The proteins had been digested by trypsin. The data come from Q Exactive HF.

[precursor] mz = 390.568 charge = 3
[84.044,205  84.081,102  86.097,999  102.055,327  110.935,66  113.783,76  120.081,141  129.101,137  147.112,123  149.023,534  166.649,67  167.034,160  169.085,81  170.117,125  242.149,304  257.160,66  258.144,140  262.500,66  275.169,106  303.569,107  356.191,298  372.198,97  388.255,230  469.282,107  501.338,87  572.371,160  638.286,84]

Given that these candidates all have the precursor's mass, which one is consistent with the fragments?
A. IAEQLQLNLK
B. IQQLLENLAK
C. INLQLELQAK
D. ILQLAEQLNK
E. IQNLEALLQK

E

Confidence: 0.99
What each peak is:
mz,ion
147.112,y1
275.169,y2
388.255,y3
501.338,y4
572.371,y5
242.149,b2
356.191,b3
469.282,b4
129.101,y1-H2O
257.160,y2-H2O
258.144,y2-NH3
84.044,imm E-H2O
84.081,imm K-NH3
86.097,imm L/I
102.055,imm E